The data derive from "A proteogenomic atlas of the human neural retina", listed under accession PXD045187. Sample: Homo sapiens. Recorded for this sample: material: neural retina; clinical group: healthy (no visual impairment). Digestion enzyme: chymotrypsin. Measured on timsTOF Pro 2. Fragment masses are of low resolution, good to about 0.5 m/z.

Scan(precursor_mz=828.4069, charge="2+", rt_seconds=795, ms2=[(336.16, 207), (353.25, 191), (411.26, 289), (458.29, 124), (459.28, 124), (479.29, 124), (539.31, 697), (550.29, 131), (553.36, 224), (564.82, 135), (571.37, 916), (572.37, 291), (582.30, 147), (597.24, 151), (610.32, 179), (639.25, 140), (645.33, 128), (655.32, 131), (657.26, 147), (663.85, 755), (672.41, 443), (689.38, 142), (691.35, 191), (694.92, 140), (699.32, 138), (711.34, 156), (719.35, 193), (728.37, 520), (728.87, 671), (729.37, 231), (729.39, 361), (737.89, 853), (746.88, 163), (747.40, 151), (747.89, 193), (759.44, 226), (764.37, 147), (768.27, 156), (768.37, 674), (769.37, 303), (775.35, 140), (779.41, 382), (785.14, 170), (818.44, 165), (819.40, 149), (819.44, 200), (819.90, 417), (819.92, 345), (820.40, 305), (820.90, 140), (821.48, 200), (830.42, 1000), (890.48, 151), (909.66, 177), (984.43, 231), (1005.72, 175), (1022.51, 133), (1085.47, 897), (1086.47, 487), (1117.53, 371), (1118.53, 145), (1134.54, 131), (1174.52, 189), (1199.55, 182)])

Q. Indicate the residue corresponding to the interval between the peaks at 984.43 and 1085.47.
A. The observed gap, 101.04, agrees with the residue mass of threonine (T), 101.05.

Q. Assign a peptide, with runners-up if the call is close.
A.
1) TVEKITSEGGDGATKY | 99%

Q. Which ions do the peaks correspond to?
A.
* 411.26 = y3
* 458.29 = b4
* 539.31 = y5
* 553.36 = b5-18
* 571.37 = b5
* 572.37 = b5+i
* 663.85 = y13(2+)
* 672.41 = b6
* 711.34 = y7
* 728.37 = y14(2+)
* 737.89 = b15(2+)
* 759.44 = b7
* 768.37 = y8
* 769.37 = y8+i
* 819.90 = prec-18(2+)
* 984.43 = y10
* 1085.47 = y11
* 1086.47 = y11+i
* 1117.53 = b11
* 1118.53 = b11+i
* 1174.52 = b12

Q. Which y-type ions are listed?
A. y3, y5, y7, y8, y10, y11, y13 and y14.

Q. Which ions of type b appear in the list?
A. b4, b5, b6, b7, b11, b12 and b15.

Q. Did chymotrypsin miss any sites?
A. The peptide contains none.

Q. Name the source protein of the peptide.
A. Neurofilament medium polypeptide (NEFM, P07197), residues 857 to 872.